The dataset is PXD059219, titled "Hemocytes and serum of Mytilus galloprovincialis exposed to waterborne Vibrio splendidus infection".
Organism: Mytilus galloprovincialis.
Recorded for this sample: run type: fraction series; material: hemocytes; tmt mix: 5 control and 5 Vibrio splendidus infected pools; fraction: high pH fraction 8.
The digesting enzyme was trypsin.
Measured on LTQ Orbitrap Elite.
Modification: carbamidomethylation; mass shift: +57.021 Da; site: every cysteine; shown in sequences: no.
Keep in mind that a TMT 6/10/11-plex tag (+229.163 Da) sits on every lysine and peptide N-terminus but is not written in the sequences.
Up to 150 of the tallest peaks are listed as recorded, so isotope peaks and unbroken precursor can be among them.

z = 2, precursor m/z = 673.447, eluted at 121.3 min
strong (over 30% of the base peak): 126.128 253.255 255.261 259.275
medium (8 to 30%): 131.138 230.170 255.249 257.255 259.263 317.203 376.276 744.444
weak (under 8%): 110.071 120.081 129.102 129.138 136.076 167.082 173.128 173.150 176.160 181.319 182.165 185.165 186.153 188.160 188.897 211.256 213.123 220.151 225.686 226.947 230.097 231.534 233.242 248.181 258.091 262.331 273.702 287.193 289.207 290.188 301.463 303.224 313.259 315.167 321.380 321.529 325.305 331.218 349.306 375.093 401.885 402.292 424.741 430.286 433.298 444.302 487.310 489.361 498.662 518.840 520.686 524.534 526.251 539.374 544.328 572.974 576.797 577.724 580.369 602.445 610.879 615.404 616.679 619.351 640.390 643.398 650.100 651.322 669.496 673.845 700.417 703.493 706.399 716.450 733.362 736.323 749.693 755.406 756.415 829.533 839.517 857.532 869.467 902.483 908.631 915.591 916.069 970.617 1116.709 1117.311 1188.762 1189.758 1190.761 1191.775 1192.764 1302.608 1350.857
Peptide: SLGGVTLLK
How sure: 50%
Other possibilities: SLGGVTILK 50%
Mass alone cannot separate the I and L versions.
Matched peaks (top candidate):
y(1): 376.276
y(2): 489.361
y(3): 602.445
y(4): 703.493
b(1): 317.203
b(2): 430.286
b(3): 487.310
b(4): 544.328
b(5): 643.398
b(6): 744.444
b(7): 857.532
b(8): 970.617
b(7)-H2O: 839.517
a(1): 289.207
a(2): 402.292
a(5): 615.404
a(6): 716.450
a(7): 829.533
cleaved tag: 230.170
tag reporter: 126.128
tag reporter: 129.138
tag reporter: 131.138